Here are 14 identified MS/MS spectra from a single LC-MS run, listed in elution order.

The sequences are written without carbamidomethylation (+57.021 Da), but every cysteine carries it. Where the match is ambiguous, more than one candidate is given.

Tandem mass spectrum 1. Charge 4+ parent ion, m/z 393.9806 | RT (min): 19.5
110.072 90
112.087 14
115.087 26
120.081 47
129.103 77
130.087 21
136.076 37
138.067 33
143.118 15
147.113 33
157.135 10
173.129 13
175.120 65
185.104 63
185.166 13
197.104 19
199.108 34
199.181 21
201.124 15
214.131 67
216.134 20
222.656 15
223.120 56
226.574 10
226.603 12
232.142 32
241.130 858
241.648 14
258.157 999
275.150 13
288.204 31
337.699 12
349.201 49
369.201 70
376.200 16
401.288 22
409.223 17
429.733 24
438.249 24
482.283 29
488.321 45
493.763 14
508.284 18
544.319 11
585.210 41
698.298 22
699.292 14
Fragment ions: 175.12 is y1 +R | 288.20 is y2 +I | 401.29 is y3 +L | 488.32 is y4 +S | 429.73 is b7++ | 493.76 is b8++ +Q | 110.07 is imm. H | 112.09 is imm. R-NH3
Leading candidate: KIHVHNEQVSLIR
Certainty: good
Alternative assignments: none close

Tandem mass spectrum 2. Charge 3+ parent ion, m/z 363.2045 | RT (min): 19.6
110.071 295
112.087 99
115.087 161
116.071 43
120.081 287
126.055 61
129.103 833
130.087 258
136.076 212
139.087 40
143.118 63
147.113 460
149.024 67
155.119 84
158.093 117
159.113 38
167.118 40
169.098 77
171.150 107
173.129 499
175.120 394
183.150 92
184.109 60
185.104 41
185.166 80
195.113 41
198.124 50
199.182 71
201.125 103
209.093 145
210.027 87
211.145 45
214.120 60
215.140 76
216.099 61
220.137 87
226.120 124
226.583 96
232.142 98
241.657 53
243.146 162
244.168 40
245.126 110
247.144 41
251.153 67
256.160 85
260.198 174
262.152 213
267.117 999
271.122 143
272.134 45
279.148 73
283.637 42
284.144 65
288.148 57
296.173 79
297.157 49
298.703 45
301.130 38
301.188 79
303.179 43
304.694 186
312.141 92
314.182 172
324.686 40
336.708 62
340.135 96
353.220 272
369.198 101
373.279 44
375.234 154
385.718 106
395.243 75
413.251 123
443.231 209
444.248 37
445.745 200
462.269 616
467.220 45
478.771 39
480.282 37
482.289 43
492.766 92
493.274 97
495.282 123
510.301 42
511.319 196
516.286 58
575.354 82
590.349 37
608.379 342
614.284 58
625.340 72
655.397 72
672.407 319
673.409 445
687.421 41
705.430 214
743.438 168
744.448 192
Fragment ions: 147.11 is y1 +K | 260.20 is y2 +L | 373.28 is y3 +I | 478.77 is y8++ | 288.15 is b2 +MR | 614.28 is b5 +PND | 129.10 is y1-H2O | 130.09 is y1-NH3 | 271.12 is b2-NH3 | 112.09 is imm. R-NH3
Leading candidate: MRPNDTILK
Certainty: good
Alternative assignments: none close
Looks chimeric with: VNKAPLSLSR, 3+, precursor 362.22. Ions: 175.12 is y1 | 214.12 is b2 | 262.15 is y2 | 375.23 is y3 | 413.25 is b4 | 462.27 is y4 | 510.30 is b5 | 575.35 is y5 | 672.41 is y6 | 743.44 is y7

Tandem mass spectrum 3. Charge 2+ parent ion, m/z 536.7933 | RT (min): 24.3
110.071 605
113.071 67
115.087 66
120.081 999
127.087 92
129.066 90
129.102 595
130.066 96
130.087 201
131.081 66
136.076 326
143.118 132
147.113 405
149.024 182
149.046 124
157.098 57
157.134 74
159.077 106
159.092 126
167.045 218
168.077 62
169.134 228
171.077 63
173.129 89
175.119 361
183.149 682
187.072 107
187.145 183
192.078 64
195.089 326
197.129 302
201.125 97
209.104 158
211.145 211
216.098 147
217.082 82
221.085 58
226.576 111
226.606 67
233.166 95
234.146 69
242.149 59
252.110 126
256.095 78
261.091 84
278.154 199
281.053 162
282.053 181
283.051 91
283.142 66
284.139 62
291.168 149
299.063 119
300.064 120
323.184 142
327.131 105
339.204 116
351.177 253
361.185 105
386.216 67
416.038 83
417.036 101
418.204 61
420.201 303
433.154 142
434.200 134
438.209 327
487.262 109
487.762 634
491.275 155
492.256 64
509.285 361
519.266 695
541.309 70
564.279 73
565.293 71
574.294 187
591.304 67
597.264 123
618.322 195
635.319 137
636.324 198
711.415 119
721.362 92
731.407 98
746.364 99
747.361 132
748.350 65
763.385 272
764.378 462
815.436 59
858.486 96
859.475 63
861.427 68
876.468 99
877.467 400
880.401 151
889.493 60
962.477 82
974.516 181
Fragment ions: 147.11 is y1 +K | 234.15 is y2 +S | 291.17 is y3 +G | 564.28 is y5 +CI | 635.32 is y6 +A | 763.39 is y7 +Q | 876.47 is y8 +I | 487.26 is y9++ +P | 197.13 is b2 +VP | 129.10 is y1-H2O | 130.09 is y1-NH3 | 746.36 is y7-NH3 | 169.13 is a2
Leading candidate: VPIQACIGSK
Certainty: good
Alternative assignments: none close

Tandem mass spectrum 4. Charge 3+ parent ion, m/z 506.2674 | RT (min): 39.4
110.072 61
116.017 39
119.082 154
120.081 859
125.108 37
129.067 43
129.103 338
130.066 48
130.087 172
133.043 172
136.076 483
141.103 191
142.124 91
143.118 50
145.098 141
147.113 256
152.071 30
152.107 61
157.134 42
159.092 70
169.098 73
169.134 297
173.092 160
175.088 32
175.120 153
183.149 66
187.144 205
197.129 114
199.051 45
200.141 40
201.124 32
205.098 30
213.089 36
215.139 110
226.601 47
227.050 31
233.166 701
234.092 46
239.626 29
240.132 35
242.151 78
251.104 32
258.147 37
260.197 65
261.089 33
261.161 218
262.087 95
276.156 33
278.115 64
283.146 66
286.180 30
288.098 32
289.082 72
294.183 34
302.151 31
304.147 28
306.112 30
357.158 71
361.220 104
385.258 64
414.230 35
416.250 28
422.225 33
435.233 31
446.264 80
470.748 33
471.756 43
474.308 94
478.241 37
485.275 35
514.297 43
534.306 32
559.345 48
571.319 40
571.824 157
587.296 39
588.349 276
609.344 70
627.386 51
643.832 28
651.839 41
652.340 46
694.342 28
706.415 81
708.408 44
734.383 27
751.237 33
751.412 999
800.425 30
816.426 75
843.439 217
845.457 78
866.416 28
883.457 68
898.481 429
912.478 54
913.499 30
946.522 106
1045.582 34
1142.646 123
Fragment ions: 147.11 is y1 +K | 260.20 is y2 +L | 609.34 is y4 +WY | 708.41 is y5 +V | 845.46 is y6 +H | 946.52 is y7 +T | 1045.58 is y8 +V | 1142.65 is y9 +P | 571.82 is y9++ | 651.84 is y10++ +C | 215.14 is b2 +LT | 129.10 is y1-H2O | 130.09 is y1-NH3 | 514.30 is y8-H2O++ | 197.13 is b2-H2O | 357.16 is b3-H2O | 187.14 is a2 | 534.31 is int PVTHV | 110.07 is imm. H | 133.04 is imm. C(cam) | 136.08 is imm. Y | 159.09 is imm. W | 652.34 is y10++ isotope
Leading candidate: LTCPVTHVWYLK
Certainty: good
Alternative assignments: none close

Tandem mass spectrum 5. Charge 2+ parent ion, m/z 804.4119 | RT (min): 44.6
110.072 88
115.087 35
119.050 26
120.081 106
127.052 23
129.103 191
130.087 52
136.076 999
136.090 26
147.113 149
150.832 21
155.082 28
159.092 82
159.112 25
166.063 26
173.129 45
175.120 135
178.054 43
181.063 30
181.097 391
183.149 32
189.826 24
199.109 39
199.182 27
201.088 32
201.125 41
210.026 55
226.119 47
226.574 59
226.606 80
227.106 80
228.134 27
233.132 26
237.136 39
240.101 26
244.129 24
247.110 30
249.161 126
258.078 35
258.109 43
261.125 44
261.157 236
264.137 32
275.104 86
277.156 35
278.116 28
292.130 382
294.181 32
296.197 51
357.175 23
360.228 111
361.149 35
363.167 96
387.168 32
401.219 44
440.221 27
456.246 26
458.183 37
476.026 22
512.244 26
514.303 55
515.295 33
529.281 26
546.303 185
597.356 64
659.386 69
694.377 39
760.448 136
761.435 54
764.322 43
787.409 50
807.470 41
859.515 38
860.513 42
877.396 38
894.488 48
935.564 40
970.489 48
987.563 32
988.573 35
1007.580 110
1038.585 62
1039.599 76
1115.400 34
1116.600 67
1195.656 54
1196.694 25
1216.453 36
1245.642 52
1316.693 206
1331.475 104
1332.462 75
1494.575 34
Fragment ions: 147.11 is y1 +K | 261.16 is y2 +N | 360.23 is y3 +V | 546.30 is y4 +W | 659.39 is y5 +L | 760.45 is y6 +T | 859.52 is y7 +V | 987.56 is y8 +Q | 1116.60 is y9 +E | 1245.64 is y10 +E | 1316.69 is y11 +A | 292.13 is b2 +YQ | 363.17 is b3 +A | 129.10 is y1-H2O | 130.09 is y1-NH3 | 244.13 is y2-NH3 | 529.28 is y4-NH3 | 275.10 is b2-NH3 | 264.14 is a2 | 173.13 is int VT-CO | 201.09 is int AE | 201.13 is int VT | 228.13 is int QV | 258.11 is int EQ | 357.18 is int EQV | 401.22 is int TLW | 136.08 is imm. Y | 159.09 is imm. W | 860.51 is y7 isotope | 988.57 is y8 isotope
Leading candidate: YQAEEQVTLWVNK
Certainty: firm
Alternative assignments: none close

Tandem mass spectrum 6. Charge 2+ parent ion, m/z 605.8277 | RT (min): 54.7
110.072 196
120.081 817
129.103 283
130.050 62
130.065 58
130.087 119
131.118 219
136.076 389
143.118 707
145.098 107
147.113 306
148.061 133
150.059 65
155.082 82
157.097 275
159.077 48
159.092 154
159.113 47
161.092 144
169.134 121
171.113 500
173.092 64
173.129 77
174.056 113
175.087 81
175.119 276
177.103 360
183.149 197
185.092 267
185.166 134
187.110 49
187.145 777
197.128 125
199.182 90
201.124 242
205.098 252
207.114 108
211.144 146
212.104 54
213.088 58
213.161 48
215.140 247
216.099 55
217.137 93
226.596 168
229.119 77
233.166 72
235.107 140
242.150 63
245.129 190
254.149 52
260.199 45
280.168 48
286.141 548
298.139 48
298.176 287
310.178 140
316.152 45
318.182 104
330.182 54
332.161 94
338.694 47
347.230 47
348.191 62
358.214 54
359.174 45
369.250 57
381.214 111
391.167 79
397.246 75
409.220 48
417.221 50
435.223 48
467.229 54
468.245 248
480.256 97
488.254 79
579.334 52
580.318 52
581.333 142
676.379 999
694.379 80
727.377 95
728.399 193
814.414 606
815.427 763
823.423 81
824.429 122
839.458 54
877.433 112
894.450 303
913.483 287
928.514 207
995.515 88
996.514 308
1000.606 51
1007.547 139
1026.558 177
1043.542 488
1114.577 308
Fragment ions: 175.12 is y1 +R | 467.23 is y3 +YE | 580.32 is y4 +L | 727.38 is y5 +F | 814.41 is y6 +S | 913.48 is y7 +V | 1026.56 is y8 +L | 185.09 is b2 +SP | 298.18 is b3 +L | 397.25 is b4 +V | 280.17 is b3-H2O | 157.10 is a2 | 369.25 is a4 | 330.18 is int SFL-H2O | 348.19 is int SFL | 120.08 is imm. F | 136.08 is imm. Y
Leading candidate: SPLVSFLYER
Certainty: firm
Alternative assignments: none close

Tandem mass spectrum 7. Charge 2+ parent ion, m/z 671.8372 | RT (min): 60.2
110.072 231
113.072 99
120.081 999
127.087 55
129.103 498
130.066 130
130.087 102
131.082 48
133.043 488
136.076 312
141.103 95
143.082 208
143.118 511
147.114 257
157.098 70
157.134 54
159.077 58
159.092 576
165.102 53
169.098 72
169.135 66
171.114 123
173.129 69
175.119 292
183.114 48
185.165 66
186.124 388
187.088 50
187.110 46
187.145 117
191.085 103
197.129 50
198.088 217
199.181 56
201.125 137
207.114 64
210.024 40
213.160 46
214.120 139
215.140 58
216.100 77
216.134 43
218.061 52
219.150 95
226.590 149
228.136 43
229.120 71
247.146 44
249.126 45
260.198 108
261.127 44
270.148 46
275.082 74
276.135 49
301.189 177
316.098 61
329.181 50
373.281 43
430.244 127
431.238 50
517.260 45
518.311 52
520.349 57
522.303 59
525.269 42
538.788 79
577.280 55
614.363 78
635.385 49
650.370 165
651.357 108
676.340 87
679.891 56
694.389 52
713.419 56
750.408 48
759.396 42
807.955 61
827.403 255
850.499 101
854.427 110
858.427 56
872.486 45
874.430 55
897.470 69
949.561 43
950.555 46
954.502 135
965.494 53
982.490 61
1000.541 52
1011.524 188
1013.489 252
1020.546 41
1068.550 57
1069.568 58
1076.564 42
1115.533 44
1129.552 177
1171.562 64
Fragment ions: 147.11 is y1 +K | 301.19 is y3 +GP | 694.39 is y6 +FVF | 854.43 is y7 +C | 982.49 is y8 +Q | 1129.55 is y9 +F | 214.12 is b2 +NV | 129.10 is y1-H2O | 130.09 is y1-NH3 | 430.24 is y4-H2O | 431.24 is y4-NH3 | 186.12 is a2 | 120.08 is imm. F | 133.04 is imm. C(cam)
Leading candidate: NVFQCFVFGPK
Certainty: firm
Alternative assignments: none close

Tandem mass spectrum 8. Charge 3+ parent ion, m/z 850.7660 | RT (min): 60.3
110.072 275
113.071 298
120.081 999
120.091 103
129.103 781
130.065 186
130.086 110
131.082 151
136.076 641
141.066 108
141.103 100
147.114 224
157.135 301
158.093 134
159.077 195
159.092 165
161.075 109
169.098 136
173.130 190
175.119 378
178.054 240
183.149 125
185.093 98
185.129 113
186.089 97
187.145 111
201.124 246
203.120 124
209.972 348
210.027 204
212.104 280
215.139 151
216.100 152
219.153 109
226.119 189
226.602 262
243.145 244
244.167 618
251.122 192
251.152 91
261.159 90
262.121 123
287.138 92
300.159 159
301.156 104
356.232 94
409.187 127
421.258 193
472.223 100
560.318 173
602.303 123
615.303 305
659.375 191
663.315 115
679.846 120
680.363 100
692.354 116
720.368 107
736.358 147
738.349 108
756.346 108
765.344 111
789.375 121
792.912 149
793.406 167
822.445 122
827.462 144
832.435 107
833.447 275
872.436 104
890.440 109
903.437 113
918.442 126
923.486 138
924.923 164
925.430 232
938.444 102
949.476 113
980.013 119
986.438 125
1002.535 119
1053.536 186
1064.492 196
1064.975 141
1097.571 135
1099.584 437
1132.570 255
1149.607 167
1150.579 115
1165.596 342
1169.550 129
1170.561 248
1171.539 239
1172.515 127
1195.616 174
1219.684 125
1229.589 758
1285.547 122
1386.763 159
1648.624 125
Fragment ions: 147.11 is y1 +K | 244.17 is y2 +P | 1229.59 is y10 | 615.30 is y10++ | 736.36 is y12++ +NK | 792.91 is y13++ +L | 980.01 is y16++ +NFI | 1053.54 is y17++ +F | 1132.57 is y19++ +GT | 159.08 is b2 +AS | 287.14 is b3 +Q | 129.10 is y1-H2O | 130.09 is y1-NH3 | 1165.60 is y10-CH4SO | 141.07 is b2-H2O | 131.08 is a2 | 356.23 is int LNK | 409.19 is int FNF | 756.35 is int PPWM(+15.99)VE | 120.08 is imm. F | 159.09 is imm. W
Leading candidate: ASQGTFNFILNKPPWM(+15.99)VETEPK
Certainty: good
Alternative assignments: none close

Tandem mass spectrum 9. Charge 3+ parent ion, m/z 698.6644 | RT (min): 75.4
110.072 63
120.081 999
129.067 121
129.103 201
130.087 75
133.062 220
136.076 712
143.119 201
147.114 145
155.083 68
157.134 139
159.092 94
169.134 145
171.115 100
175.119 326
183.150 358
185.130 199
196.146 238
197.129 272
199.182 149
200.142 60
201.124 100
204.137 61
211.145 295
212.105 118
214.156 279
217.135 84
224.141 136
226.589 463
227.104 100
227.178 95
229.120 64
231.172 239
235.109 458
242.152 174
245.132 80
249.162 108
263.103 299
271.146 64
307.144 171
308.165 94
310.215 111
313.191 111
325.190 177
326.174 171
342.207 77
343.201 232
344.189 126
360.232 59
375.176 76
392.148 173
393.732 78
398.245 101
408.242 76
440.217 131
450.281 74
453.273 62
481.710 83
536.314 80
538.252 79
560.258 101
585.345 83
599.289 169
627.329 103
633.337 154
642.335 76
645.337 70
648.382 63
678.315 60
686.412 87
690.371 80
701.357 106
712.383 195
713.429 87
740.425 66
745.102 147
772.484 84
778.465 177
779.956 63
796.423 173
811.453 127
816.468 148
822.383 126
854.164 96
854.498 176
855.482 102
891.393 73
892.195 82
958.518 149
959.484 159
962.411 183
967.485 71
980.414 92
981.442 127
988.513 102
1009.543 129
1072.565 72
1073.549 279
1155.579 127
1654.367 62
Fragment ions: 147.11 is y1 +K | 307.14 is y2 +C | 633.34 is y5 +LNV | 796.42 is y6 +Y | 959.48 is y7 +Y | 1072.57 is y8 +L | 171.12 is b2 +LG | 242.15 is b3 +A | 891.39 is b9 | 129.10 is y1-H2O | 130.09 is y1-NH3 | 224.14 is b3-H2O | 143.12 is a2 | 214.16 is a3 | 136.08 is imm. Y
Leading candidate: LGADDYGQAMLYYLNVCK
Certainty: good
Alternative assignments: none close
Looks chimeric with: NPIDFVLGFM(+15.99)TK, 2+, precursor 699.36. Ions: 212.11 is b2 | 325.19 is b3 | 440.22 is b4 | 599.29 is y5 | 958.52 is y8 | 1073.55 is y9

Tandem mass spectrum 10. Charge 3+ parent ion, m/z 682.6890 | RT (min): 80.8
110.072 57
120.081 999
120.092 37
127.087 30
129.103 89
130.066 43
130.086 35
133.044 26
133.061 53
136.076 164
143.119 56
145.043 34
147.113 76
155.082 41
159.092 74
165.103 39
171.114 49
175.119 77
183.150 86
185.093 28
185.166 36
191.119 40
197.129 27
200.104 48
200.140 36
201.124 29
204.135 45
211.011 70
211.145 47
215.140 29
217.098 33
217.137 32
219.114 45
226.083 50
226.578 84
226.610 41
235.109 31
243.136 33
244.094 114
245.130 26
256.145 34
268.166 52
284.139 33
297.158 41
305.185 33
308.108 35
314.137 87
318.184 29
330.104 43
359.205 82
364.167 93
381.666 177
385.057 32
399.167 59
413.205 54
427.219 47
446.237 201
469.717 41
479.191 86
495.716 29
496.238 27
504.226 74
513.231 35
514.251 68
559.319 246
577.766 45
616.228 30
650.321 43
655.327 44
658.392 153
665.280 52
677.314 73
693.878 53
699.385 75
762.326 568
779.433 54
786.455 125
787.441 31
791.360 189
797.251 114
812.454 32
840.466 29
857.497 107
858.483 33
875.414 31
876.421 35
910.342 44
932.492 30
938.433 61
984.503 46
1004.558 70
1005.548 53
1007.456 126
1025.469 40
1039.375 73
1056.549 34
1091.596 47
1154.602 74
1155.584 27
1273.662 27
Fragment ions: 147.11 is y1 +K | 204.14 is y2 +G | 305.19 is y3 +T | 1273.66 is y12 | 693.88 is y13++ +L | 244.09 is b2 +EN | 129.10 is y1-H2O | 130.09 is y1-NH3 | 201.12 is y4-NH3++ | 226.08 is b2-H2O | 318.18 is int VFA | 110.07 is imm. H | 120.08 is imm. F | 133.04 is imm. C(cam)
Leading candidate: ENVFAVLCSTLSHAVLTGK
Certainty: good
Alternative assignments: none close

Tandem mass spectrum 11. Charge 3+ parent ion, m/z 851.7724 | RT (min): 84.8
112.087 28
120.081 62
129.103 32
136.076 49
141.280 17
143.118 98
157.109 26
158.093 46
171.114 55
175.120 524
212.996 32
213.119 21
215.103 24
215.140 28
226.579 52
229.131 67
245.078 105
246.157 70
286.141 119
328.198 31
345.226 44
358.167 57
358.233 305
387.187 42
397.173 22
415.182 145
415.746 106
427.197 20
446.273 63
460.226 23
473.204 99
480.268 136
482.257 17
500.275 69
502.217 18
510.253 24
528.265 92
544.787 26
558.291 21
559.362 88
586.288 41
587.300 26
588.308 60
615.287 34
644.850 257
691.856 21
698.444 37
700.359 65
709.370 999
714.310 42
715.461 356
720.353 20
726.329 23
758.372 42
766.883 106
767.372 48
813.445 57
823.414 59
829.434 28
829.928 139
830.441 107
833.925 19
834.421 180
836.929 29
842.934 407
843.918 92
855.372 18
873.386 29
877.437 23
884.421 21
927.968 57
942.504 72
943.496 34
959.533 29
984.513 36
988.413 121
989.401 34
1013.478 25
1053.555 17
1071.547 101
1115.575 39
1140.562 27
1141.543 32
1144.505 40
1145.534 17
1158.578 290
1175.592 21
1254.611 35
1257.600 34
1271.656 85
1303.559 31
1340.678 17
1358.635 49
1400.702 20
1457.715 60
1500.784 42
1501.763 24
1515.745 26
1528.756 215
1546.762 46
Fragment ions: 175.12 is y1 +R | 714.31 is y6 | 884.42 is y8 +AV | 1013.48 is y9 +E | 1141.54 is y10 +Q | 1254.61 is y11 +L | 691.86 is y12++ +K | 877.44 is y15++ +EEL | 927.97 is y16++ +T | 984.51 is y17++ +L | 473.20 is b4 | 586.29 is b5 +L | 157.11 is y1-H2O | 158.09 is y1-NH3 | 558.29 is a5 | 112.09 is imm. R-NH3 | 120.08 is imm. F
Leading candidate: (-17.03)-QFVDLLTEELKLQEAVADEHSR
Certainty: good
Alternative assignments: none close

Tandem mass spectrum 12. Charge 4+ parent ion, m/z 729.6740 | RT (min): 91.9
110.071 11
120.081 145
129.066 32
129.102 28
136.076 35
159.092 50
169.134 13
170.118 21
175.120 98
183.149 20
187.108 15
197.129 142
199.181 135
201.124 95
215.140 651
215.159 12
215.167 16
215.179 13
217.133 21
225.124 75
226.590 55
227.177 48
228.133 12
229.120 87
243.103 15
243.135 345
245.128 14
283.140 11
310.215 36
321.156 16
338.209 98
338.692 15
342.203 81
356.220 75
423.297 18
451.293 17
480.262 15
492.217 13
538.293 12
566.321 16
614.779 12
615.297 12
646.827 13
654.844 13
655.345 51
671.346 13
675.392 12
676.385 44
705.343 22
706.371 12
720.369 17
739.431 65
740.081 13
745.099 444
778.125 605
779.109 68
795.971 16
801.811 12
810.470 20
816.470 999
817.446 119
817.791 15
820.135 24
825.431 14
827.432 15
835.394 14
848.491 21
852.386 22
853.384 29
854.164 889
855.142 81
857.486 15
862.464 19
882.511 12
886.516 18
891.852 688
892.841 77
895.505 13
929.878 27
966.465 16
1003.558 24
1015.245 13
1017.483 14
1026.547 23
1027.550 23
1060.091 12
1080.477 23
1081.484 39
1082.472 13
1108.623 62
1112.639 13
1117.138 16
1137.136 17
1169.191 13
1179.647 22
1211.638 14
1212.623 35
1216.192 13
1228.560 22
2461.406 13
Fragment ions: 175.12 is y1 +R | 480.26 is y4 +AAY | 676.39 is y6 +PV | 338.69 is y6++ | 862.46 is y7 +W | 1179.65 is y10 +GFI | 1117.14 is y19++ | 745.10 is y19+++ | 778.13 is y20+++ +V | 816.47 is y21+++ +D | 854.16 is y22+++ +I | 891.85 is y23+++ +I | 243.14 is b2 +EI | 356.22 is b3 +I | 1169.19 is b20++ | 321.16 is y2-NH3 | 1003.56 is y17-NH3++ | 1060.09 is y18-NH3++ | 1108.62 is y19-NH3++ | 225.12 is b2-H2O | 338.21 is b3-H2O | 451.29 is b4-H2O | 566.32 is b5-H2O | 215.14 is a2 | 169.13 is int VP-CO | 197.13 is int VP | 199.18 is int II-CO | 201.12 is int ID-CO | 227.18 is int II | 229.12 is int ID | 310.22 is int VPL | 342.20 is int IID | 120.08 is imm. F | 136.08 is imm. Y | 159.09 is imm. W
Leading candidate: EIIIDVPLASRIIFRGFIWPVAAYR
Certainty: good
Alternative assignments: none close

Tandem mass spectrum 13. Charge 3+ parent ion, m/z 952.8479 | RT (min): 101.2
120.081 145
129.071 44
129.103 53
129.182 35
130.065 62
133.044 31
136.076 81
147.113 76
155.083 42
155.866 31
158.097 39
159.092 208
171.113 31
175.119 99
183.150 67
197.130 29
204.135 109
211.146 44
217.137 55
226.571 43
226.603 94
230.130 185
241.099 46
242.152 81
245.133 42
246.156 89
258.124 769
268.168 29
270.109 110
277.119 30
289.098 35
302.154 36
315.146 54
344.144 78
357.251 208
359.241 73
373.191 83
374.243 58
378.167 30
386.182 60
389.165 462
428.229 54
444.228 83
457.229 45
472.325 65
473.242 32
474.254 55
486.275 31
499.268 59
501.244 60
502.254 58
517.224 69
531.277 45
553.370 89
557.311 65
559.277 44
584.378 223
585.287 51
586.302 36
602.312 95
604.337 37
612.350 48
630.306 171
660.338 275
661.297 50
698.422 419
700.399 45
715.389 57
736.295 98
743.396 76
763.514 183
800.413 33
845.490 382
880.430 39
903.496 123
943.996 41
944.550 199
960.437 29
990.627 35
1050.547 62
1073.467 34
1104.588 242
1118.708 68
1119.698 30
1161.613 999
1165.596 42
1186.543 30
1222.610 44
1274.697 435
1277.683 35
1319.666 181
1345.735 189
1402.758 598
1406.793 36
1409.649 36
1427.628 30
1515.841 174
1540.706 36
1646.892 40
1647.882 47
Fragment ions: 147.11 is y1 +K | 357.25 is y3 +PL | 553.37 is y5 +PV | 763.51 is y7 +PL | 990.63 is y9 +NL | 1118.71 is y11 +GA | 1406.79 is y13 +CQ | 277.12 is b2 +FE | 378.17 is b3 +T | 604.34 is b5 +LL | 129.10 is y1-H2O | 473.24 is b4-H2O | 1319.67 is b11-H2O | 120.08 is imm. F | 133.04 is imm. C(cam) | 159.09 is imm. W
Leading candidate: FETLLFQWANSLCQGANLPLPVPLK
Certainty: good
Alternative assignments: none close

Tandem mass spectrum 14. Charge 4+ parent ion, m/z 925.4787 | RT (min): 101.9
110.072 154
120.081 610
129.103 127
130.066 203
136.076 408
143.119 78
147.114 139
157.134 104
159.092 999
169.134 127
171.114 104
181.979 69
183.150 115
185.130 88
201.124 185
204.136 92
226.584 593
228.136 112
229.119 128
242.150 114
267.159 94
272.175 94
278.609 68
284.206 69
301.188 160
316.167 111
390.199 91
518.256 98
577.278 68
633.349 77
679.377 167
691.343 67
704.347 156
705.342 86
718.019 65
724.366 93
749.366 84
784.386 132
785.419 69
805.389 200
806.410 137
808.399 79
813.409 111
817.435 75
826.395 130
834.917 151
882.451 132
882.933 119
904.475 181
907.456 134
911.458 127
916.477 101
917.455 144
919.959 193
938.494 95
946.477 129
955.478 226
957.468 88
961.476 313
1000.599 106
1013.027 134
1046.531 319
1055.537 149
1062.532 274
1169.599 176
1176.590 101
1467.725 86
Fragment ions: 147.11 is y1 +K | 204.14 is y2 +G | 390.20 is y4 +DA | 518.26 is y5 +Q | 704.35 is y6 +W | 805.39 is y7 +T | 904.48 is y8 +V | 961.48 is y9 +G | 1062.53 is y10 +T | 784.39 is b13++ | 834.92 is b14++ +T | 919.96 is b16++ +LG | 955.48 is b17++ +A | 1055.54 is b19++ +LS | 1169.60 is b21++ +VE | 129.10 is y1-H2O | 826.40 is b14-NH3++ | 882.45 is b15-H2O++ | 882.93 is b15-NH3++ | 911.46 is b16-NH3++ | 946.48 is b17-H2O++ | 1046.53 is b19-H2O++ | 143.12 is int LG-CO | 157.13 is int LA-CO | 171.11 is int LG | 185.13 is int LA | 201.12 is int LS | 229.12 is int VE | 242.15 is int LGA | 110.07 is imm. H | 159.09 is imm. W
Leading candidate: ECELIHGRWAMLATLGALSVEWLTGVTWQDAGK
Certainty: good
Alternative assignments: none close

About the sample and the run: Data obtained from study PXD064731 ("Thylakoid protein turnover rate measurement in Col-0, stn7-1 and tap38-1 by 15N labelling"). Organism of origin: Arabidopsis thaliana. Thylakoid proteins reduced (TCEP), alkylated (iodoacetamide), trypsin in-solution digest, C18 desalting; nano-LC (Ultimate 3000, PepMap C18) on Orbitrap Exploris 240 with a long acetonitrile gradient; 15N metabolic labelling for turnover. Proteins were digested with trypsin. Mass spectrometer: Orbitrap Exploris 240. Fragmentation method: HCD.